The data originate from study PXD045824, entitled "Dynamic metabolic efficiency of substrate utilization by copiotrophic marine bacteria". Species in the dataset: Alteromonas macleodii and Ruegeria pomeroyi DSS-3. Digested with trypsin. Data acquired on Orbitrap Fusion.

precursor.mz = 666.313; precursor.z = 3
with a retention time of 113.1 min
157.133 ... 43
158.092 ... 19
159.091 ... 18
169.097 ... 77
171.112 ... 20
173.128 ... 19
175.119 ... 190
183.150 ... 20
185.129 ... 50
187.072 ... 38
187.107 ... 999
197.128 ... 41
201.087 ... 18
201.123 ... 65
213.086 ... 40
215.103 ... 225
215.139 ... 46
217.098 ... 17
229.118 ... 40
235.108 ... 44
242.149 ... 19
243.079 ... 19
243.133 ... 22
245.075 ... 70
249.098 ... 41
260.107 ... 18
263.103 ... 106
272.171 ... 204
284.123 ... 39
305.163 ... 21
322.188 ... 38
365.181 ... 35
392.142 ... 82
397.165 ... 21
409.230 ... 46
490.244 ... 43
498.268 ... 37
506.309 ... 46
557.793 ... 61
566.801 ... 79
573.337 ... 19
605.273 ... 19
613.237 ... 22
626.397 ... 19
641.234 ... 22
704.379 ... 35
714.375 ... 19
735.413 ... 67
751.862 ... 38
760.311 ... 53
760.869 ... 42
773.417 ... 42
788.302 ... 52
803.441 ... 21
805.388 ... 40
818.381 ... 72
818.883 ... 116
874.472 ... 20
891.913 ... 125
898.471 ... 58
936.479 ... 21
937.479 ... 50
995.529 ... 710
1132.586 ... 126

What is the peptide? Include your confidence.
* DVFDEMQHPYTQALFR: very high, 99%

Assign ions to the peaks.
175.119,y1 +R
322.188,y2 +F
506.309,y4 +AL
735.413,y6 +TQ
898.471,y7 +Y
995.529,y8 +P
498.268,y8^2
1132.586,y9 +H
566.801,y9^2
760.869,y12^2 +EMQ
818.381,y13^2 +D
891.913,y14^2 +F
215.103,b2 +DV
158.092,y1-17
305.163,y2-17
557.793,y9-18^2
751.862,y12-18^2
187.107,a2
157.133,int AL-28
185.129,int AL
235.108,int FD-28
245.075,int DE
260.107,int MQ
263.103,int FD
392.142,int FDE
397.165,int MQH
818.883,y13^2 M+1

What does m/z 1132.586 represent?
At m/z 1132.586: y9, corresponding to the last 9 residues (HPYTQALFR), charge 1+.

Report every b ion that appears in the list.
b2.

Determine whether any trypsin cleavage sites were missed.
None.

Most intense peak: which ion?
m/z 187.107 is assigned as a2, that is, the first 2 residues (DV), charge 1+, minus CO.